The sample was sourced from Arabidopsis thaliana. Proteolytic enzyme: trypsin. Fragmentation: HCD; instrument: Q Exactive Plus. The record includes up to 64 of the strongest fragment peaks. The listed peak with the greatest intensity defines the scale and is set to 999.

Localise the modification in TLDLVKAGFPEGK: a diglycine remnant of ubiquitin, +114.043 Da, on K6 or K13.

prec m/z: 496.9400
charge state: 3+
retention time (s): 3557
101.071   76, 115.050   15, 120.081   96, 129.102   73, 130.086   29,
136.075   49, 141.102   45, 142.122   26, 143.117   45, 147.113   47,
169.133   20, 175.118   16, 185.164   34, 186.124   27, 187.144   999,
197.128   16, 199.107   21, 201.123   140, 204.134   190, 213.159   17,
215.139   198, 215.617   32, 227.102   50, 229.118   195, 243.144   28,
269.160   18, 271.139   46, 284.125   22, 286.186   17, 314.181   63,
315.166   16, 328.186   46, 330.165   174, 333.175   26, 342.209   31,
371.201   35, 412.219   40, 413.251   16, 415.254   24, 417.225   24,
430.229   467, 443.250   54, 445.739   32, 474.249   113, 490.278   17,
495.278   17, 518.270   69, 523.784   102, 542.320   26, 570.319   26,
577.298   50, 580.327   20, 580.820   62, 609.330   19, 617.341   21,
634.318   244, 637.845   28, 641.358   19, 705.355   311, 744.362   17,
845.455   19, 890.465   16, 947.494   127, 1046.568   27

When tested against y(4) at 430.229, y(6) at 634.318 and y(7) at 705.355, the placement at K6 holds and the placement at K13 does not. So it is K6: TLDLVK[GG]AGFPEGK.

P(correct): 99%
Assigned peaks: Imm-F 120.081; y(1)-H2O 129.102; y(1)-NH3 130.086; y(1) 147.113; int LV-CO 185.164; y(2)-H2O 186.124; a(2) 187.144; b(2)-H2O 197.128; int PE-CO 199.107; int LD-CO 201.123; y(2) 204.134; int LV 213.159; b(2) 215.139; y(4)++ 215.617; int PE 227.102; int LD 229.118; int PEG 284.125; int K[GG]A-CO 286.186; int K[GG]A 314.181; y(3)-H2O 315.166; int DLV 328.186; b(3) 330.165; y(3) 333.175; int K[GG]AG 371.201; y(4)-H2O 412.219; int VK[GG]A 413.251; a(4) 415.254; y(4) 430.229; b(4) 443.250; y(8)++ 474.249; int K[GG]AGF 518.270; y(9)++ 523.784; b(5) 542.320; int DLVK[GG] 570.319; y(5) 577.298; y(10)++ 580.327; y(6) 634.318; y(11)++ 637.845; y(7) 705.355; y(8) 947.494; y(9) 1046.568